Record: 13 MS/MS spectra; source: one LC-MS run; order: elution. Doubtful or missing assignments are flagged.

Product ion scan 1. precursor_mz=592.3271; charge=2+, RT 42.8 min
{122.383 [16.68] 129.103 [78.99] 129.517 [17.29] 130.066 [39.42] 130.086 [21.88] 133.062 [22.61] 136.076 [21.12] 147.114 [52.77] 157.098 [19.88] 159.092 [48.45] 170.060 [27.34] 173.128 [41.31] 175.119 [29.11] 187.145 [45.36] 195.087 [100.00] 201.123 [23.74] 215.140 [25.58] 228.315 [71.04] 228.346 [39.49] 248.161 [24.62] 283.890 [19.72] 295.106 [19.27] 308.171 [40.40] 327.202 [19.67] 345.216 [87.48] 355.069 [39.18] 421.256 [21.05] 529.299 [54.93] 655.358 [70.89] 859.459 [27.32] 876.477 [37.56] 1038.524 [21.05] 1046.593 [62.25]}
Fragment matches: y1 147.114; y2 248.161; y3 345.216; y5 529.299; y8 876.477; y10 1046.593; b2 195.087; b3 308.171; b4 421.256; b6 655.358; y1-H2O 129.103; y1-NH3 130.086; y3-H2O 327.202; y8-NH3 859.459; imm(Y) 136.076
Best candidate: HGILYAPSPTK
Estimated probability: 99%
Mods: none | Intensity explained: 56% | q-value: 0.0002 | Protein: L-lactate dehydrogenase (ldhA, A0AAX2J1Q4) | Residues: 53-63

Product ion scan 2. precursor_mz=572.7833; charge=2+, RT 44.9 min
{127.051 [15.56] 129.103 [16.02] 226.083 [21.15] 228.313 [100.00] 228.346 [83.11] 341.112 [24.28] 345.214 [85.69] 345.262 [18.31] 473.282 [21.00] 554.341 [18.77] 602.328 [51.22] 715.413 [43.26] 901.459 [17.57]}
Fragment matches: y4 473.282; y5 602.328; y6 715.413; y8 901.459; b2-H2O 226.083; b3-H2O 341.112
Best candidate: ENDALEAVQR
Estimated probability: 90%
Mods: none | Intensity explained: 35% | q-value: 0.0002 | Protein: Uncharacterized enzyme of heme biosynthesis (NCTC10529_01803, A0AAX2J6W0) | Residues: 312-321

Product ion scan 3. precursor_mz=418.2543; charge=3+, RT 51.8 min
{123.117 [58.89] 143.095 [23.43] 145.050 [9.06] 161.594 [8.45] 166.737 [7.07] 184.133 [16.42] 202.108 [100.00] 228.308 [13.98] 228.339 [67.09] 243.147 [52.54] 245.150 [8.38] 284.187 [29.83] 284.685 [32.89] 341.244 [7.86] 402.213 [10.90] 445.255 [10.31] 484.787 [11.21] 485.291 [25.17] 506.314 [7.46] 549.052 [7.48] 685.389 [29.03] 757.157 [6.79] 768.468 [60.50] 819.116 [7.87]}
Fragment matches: y7 768.468; b4 485.291; b4++ 243.147
Best candidate: VRQTPLVNGIR
Estimated probability: 60%

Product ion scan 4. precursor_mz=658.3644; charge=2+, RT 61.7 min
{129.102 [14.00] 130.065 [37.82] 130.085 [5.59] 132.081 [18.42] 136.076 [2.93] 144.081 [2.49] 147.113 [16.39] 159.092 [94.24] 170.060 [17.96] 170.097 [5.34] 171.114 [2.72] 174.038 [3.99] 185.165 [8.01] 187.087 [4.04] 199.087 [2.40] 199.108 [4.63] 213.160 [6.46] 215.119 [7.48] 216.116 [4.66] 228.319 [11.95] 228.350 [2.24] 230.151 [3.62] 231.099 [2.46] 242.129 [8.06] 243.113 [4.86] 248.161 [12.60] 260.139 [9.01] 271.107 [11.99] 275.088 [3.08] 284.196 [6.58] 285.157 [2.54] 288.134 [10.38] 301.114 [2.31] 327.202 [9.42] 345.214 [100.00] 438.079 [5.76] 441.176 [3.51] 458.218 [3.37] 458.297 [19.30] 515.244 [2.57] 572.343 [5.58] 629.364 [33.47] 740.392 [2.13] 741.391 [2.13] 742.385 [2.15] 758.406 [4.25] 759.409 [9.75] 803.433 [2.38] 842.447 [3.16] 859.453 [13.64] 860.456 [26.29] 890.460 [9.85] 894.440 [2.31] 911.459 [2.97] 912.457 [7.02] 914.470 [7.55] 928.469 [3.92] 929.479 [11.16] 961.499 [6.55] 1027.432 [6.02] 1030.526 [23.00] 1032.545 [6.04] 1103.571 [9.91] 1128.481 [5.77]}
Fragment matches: y7 803.433; y8 890.460; y9 961.499; y10 1032.545; y11 1103.571; b2 213.160; b3 284.196; b9 842.447; a2 185.165
Best candidate: VLAAASTVEAEVR
Estimated probability: 90%
Mods: none | Intensity explained: 8% | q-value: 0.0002 | Protein: Large ribosomal subunit protein uL18 (rplR, A0AAX2J210) | Residues: 47-59

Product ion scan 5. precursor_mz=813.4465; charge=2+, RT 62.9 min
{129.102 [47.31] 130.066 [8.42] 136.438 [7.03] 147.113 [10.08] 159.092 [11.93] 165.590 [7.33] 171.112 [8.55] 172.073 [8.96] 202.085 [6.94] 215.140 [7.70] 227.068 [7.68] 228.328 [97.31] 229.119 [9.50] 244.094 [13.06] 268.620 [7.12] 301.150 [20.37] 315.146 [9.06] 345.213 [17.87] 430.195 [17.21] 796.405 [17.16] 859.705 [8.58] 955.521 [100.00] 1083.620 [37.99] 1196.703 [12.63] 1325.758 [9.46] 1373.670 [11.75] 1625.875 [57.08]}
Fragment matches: y8 955.521; y9 1083.620; y10 1196.703; y11 1325.758; b2 202.085; b3 301.150; b4 430.195
Best candidate: NSVEIKPEIQELAR
Estimated probability: 90%
Mods: none | Intensity explained: 35% | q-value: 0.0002 | Protein: Outer membrane protein assembly factor BamA (bamA, A0AAX2J2Y1) | Residues: 188-201

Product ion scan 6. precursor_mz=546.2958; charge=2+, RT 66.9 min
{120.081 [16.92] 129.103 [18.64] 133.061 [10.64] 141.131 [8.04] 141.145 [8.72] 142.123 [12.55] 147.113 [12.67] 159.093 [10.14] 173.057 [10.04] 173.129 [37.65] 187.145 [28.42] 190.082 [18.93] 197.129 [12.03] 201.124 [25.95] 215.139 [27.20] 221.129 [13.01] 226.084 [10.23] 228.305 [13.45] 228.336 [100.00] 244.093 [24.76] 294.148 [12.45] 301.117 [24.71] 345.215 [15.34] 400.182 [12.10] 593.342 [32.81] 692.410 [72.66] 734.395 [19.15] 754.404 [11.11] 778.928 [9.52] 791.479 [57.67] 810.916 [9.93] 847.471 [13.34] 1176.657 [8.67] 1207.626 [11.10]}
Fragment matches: y5 593.342; y6 692.410; y7 791.479; b2 173.057; b3 301.117; b4 400.182; imm(F) 120.081
Best candidate: GDQVVFITGR
Estimated probability: 90%
Mods: none | Intensity explained: 31% | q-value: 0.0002 | Protein: Class B acid phosphatase (aphA, A0AAX2J241) | Residues: 129-138

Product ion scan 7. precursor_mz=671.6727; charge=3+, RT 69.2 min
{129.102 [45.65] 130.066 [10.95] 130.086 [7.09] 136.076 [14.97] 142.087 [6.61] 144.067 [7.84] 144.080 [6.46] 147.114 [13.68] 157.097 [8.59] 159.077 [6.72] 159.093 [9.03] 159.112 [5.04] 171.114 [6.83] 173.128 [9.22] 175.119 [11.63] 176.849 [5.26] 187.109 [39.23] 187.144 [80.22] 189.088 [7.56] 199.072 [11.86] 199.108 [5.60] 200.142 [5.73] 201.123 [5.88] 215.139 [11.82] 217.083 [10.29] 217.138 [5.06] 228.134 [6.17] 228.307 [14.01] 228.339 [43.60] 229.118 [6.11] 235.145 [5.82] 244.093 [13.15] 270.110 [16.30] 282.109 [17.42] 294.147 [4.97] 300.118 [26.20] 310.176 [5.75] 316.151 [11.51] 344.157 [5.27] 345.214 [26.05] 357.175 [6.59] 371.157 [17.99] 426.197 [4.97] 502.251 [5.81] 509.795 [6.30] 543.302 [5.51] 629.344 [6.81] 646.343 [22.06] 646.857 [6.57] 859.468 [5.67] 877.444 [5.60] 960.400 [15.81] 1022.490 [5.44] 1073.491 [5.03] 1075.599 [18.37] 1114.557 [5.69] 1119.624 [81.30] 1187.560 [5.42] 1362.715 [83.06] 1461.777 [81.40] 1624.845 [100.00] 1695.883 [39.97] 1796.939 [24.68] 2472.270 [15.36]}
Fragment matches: y1 175.119; y8++ 509.795; y9 1119.624; y11++ 646.343; y12 1362.715; y13 1461.777; y14 1624.845; y15 1695.883; y16 1796.939; b2 217.083; b2-H2O 199.072; b3-H2O 300.118; b4-H2O 371.157; a2 189.088; internal-VA 171.114; internal-TP 199.108; internal-VAG 228.134; internal-AGD 244.093; imm(Y) 136.076
Best candidate: DTTAYVAGDTPTQTFLRR
Estimated probability: 99%
Mods: none | Intensity explained: 50% | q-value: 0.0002 | Protein: PilC2 (pilC2, B6SE68) | Residues: 266-283

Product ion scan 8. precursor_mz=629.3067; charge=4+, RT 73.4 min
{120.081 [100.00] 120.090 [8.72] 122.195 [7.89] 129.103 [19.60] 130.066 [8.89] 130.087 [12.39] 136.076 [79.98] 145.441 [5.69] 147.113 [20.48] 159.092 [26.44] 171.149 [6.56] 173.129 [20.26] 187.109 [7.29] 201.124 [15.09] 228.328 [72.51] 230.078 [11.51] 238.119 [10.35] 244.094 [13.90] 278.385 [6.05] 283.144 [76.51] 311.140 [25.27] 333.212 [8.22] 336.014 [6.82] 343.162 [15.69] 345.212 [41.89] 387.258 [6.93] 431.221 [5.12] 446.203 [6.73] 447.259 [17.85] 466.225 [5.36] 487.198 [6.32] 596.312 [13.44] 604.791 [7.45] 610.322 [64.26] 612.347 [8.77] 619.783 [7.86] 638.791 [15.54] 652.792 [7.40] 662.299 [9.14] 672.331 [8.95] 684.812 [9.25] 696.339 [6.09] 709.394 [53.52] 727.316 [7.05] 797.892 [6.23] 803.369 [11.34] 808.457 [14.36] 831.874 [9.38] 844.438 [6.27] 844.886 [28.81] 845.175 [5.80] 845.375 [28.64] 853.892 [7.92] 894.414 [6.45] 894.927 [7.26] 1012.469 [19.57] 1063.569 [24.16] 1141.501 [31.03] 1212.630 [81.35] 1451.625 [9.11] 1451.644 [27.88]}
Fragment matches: y1 147.113; y3 333.212; y4 447.259; y5 610.322; y6 709.394; y7 808.457; y10 1063.569; b2 311.140; b11 1451.625; b13++ 803.369; b14++ 853.892; y1-H2O 129.103; y1-NH3 130.087; b10-H2O++ 652.792; b14-H2O++ 844.886; b14-NH3++ 845.375; b15-H2O++ 894.414; a2 283.144; internal-TV-CO 173.129; internal-SV 187.109; internal-TV 201.124; internal-NE 244.094; imm(F) 120.081; imm(Y) 136.076
Best candidate: FYFDDLRNHNEPGTVVYNSVK
Estimated probability: 90%
Mods: none | Intensity explained: 55% | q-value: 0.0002 | Protein: Serralysin (NCTC10529_01671, A0AAX2J4U5) | Residues: 587-607

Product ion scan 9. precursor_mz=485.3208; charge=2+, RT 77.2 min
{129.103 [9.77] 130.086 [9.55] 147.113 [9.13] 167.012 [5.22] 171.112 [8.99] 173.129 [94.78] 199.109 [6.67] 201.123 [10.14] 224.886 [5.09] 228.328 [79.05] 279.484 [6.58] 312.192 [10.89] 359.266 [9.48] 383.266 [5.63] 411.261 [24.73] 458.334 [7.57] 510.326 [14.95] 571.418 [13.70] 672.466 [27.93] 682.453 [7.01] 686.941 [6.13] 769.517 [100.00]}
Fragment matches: y1 147.113; y3 359.266; y4 458.334; y5 571.418; y6 672.466; y7 769.517; b2 201.123; y1-H2O 129.103; y1-NH3 130.086; a2 173.129; internal-PT-CO 171.112; internal-PT 199.109; internal-IPT 312.192; internal-PTLV 411.261; internal-PTLVV 510.326
Best candidate: SIPTLVVLK
Estimated probability: 99%
Mods: none | Intensity explained: 76% | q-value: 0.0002 | Protein: Thioredoxin (trxA, A0AAX2J7K7) | Residues: 75-83

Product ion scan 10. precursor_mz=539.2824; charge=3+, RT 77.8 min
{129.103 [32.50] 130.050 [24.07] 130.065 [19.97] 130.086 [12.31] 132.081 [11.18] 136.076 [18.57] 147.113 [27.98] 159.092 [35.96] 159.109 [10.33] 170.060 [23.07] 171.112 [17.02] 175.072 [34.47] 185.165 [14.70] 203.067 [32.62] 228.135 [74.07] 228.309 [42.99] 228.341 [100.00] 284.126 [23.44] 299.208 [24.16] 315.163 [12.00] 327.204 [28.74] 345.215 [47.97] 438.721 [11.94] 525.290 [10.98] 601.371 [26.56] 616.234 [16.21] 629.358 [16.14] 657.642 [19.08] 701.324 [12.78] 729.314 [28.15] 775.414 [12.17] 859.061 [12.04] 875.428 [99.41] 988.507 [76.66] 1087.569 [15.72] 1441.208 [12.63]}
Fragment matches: y1 147.113; y7 875.428; y8 988.507; y9 1087.569; y11++ 629.358; b2 203.067; y1-H2O 129.103; y1-NH3 130.086; b3-H2O 284.126; a2 175.072; internal-VGA 228.135; internal-VGAV 327.204; imm(Y) 136.076
Best candidate: DSVGAVVLGEYEHIK
Estimated probability: 90%
Mods: none | Intensity explained: 47% | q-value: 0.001 | Protein: ATP synthase subunit alpha (atpA, A0AAX2J1X2) | Residues: 69-83

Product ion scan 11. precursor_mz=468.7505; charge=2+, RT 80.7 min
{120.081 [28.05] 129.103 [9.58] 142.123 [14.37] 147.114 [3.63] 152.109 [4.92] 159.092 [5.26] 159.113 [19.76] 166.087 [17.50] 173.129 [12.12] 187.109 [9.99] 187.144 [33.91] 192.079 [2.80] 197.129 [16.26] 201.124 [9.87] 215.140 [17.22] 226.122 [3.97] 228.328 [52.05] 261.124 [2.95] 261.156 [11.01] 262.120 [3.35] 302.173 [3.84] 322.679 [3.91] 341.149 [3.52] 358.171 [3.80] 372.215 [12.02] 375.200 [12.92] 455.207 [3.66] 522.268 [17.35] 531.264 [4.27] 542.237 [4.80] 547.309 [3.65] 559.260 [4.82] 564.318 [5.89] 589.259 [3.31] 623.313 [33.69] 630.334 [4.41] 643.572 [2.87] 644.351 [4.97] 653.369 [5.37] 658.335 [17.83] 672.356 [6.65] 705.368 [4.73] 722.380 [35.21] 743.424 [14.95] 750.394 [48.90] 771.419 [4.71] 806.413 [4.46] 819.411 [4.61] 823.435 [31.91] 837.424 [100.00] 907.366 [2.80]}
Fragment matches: y1 166.087; y4 564.318; y5 750.394; y6 837.424; b2 187.109; b5 658.335; b6 771.419; y6-H2O 819.411; a2 159.113; a6 743.424; imm(F) 120.081; imm(W) 159.092
Best candidate: VSWREIF
Estimated probability: 99%
Mods: none | Intensity explained: 40% | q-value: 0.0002

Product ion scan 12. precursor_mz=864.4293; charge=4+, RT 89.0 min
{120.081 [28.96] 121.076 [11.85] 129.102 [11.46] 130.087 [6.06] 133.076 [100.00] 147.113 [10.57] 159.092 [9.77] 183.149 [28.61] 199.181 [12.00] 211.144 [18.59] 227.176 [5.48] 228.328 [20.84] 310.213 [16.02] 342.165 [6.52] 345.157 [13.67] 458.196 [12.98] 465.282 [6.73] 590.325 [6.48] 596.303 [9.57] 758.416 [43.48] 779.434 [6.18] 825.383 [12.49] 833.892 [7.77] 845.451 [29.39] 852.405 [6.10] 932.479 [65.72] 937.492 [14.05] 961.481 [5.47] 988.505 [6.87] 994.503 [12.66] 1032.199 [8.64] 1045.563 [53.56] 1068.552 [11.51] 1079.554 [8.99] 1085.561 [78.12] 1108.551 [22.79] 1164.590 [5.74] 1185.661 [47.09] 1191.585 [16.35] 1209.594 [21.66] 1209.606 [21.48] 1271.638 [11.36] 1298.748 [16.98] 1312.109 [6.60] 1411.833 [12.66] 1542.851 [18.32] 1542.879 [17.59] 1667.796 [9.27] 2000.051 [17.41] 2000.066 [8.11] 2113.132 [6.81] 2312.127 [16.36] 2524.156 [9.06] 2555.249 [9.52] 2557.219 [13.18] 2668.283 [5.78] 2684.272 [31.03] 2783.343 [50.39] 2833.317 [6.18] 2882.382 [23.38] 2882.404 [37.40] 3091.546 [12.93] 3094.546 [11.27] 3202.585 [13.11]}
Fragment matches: y1 147.113; y6 779.434; y8 1079.554; y18 2312.127; y20 2555.249; y20+++ 852.405; y21 2684.272; y22 2783.343; y23 2882.404; y23+++ 961.481; y1-H2O 129.102; y1-NH3 130.087; y9-NH3 1191.585; y26-H2O 3202.585; b3-H2O 345.157; internal-PIV 310.213; imm(F) 120.081
Best candidate: FSQPIVVENEPLRQFFDAEEYHQDYLIK
Estimated probability: 90%
Mods: none | Intensity explained: 24% | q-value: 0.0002 | Protein: Multifunctional fusion protein (msrAB, A0AAX2IZY8) | Residues: 319-346

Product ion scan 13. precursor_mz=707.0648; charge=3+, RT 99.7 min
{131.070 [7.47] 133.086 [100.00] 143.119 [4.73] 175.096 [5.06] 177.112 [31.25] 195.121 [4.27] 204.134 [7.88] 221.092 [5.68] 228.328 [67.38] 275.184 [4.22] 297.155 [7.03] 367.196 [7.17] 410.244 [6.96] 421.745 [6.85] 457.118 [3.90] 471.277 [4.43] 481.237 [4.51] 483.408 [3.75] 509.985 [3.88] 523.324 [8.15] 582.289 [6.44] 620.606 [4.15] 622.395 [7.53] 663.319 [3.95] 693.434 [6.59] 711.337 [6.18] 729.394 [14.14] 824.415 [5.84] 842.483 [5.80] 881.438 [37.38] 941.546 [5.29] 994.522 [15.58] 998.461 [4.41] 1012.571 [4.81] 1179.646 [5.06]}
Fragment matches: y2 204.134; y3 367.196; y4 481.237; y5 582.289; y6 711.337; y7 824.415; y8 881.438; y9 994.522; b2 221.092; b7 729.394; b8 842.483; b9 941.546; internal-PAQ 297.155; internal-PAQLI 523.324; internal-PAQLIV 622.395
Best candidate: YGVPAQLIVAILGIETNYGK
Estimated probability: 99%
Mods: none | Intensity explained: 34% | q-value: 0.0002 | Protein: Membrane-bound lytic murein transglycosylase B (mltB, A0AAX2J457) | Residues: 152-171

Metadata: The sample material stems from Kingella kingae PYKK081. The sample: strain: KK03; genotype: wild type; material: purified type IV pili; medium: chocolate agar. Proteins were digested with trypsin. Which instrument? Orbitrap Exploris 480.